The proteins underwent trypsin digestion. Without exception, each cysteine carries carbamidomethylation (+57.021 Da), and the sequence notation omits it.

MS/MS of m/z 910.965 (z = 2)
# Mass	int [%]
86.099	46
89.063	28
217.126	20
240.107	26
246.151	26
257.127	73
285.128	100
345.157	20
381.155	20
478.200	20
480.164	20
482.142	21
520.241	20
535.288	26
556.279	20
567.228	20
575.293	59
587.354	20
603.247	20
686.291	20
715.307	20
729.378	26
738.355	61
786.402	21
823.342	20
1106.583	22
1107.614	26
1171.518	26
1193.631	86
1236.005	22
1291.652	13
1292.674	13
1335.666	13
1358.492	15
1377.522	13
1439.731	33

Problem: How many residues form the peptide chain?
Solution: The peptide has 15 residues.

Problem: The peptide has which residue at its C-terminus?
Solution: The residue is arginine (R).

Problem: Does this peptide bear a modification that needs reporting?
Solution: No.

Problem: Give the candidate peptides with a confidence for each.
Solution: HFPFVSPFQFILDAR
Probability correct: 0.99

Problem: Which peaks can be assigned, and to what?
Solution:
y2+ 246.15
a2+ 257.13
b2+ 285.13
int PFQF 520.24
y5+ 587.35
y9+ 1106.58
y10+ 1193.63
y11+ 1292.67
y12+ 1439.73

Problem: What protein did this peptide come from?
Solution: Ligand-gated channel (fecA_1, A0A377RNX1, Helicobacter pylori), residues 702 to 716; the same sequence is also encoded elsewhere (other genes: 10).